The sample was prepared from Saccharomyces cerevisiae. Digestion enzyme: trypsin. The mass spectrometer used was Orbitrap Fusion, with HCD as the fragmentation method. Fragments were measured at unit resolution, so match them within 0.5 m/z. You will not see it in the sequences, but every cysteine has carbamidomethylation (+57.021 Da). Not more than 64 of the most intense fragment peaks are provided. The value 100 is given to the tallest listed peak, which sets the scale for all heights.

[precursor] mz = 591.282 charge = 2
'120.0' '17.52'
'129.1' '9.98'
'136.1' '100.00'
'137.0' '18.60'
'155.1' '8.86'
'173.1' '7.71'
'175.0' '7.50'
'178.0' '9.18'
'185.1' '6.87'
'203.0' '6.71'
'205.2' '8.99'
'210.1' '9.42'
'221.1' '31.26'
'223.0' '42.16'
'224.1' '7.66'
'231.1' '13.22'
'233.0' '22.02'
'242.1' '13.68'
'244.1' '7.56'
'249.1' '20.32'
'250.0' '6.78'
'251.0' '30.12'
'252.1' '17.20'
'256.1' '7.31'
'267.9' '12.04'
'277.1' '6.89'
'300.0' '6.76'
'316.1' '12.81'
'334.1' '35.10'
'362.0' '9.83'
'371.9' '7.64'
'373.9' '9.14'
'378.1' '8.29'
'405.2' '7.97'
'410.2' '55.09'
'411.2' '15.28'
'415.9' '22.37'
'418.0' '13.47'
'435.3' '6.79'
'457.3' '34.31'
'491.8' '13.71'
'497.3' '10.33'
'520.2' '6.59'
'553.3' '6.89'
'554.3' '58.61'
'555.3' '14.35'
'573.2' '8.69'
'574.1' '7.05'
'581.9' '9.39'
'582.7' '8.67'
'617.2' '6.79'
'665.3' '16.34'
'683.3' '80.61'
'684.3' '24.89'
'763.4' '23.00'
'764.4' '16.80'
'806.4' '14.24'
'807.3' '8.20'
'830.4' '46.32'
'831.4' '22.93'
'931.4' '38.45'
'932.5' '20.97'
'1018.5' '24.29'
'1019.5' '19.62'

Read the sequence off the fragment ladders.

A neutral mass of 1180.549 Da follows from the precursor at m/z 591.282 with charge 2+.

Series: y; read from: C-terminus; start: water plus a proton (19.018):
y(n) 155.1: +136.1 = residues not identified by this step
y(n) 242.1: +87.0 = S
y(n) 410.2: +168.1 = possibly A + P
y(n) 497.3: +87.1 = S
y(n) 554.3: +57.0 = G
y(n) 683.3: +129.0 = E
y(n) 830.4: +147.1 = F
y(n) 931.4: +101.0 = T
y(n) 1018.5: +87.1 = S
What is left from the last y ion to MH+: 163.1 = Y

So far the sequence reads YSTFEGS[gap 168.1]S[gap 136.1], with masses in place of the unread parts.

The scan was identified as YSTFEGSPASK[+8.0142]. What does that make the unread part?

- PA: calculated 168.090, observed 168.1
- K[+8.0142]: calculated 136.109, observed 136.1
The peptide's calculated mass is 1180.549 Da.

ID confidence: 0.99
Fragment matches:
mz,ion
683.3,y7
554.3,y6
410.2,y4
830.4,y8
223.0,a2
931.4,y9
334.1,b3-H2O
457.3,y9-H2O++
251.0,b2
684.3,y7 M+1
1018.5,y10
831.4,y8 M+1
415.9,y8++
233.0,b2-H2O
932.5,y9 M+1
249.1,y5++
1019.5,y10 M+1
120.0,F immonium
665.3,y7-H2O
411.2,y4 M+1
555.3,y6 M+1
242.1,y2
497.3,y5
155.1,y1